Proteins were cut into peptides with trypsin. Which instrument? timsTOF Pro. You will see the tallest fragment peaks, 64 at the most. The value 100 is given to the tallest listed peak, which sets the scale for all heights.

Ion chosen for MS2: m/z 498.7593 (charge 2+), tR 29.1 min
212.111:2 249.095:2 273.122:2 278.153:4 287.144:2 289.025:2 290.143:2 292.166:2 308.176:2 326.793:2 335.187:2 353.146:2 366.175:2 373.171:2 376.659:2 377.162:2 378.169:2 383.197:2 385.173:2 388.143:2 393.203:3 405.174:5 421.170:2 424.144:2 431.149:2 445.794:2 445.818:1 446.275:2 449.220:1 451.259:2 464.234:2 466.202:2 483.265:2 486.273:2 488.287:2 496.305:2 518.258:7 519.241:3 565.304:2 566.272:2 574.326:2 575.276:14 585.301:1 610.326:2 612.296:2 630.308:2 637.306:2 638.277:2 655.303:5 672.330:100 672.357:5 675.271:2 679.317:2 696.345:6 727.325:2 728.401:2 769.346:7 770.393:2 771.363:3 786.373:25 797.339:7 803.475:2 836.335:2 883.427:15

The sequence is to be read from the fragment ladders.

Precursor m/z 498.7593 at 2+ works out to 995.504 Da neutral mass.

In the y series, reading runs from the C-terminus and begins at water plus a proton (19.018):
y2 290.143: +271.125 = perhaps D + R (order unknown)
y3 405.174: +115.031 = D
y4 518.258: +113.084 = L/I
y5 575.276: +57.018 = G
y6 672.330: +97.054 = P
y7 786.373: +114.043 = N
y8 883.427: +97.054 = P
End of the y ladder to MH+: 113.08 = L/I

Combined: LPNPGLD<271.125>. These steps give only the mass of each gap. Any L could be I.

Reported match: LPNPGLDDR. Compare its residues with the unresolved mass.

271.125 Da is DR, whose residues add up to 271.128.
Peptide mass: 995.504 Da (calculated).

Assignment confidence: 99%
Assignments: 273.122 = y2-NH3 | 290.143 = y2 | 366.175 = internal-PNPG | 385.173 = y7-NH3^2+ | 388.143 = y3-NH3 | 405.174 = y3 | 518.258 = y4 | 574.326 = b6-H2O | 575.276 = y5 | 655.303 = y6-NH3 | 672.330 = y6 | 769.346 = y7-NH3 | 786.373 = y7 | 883.427 = y8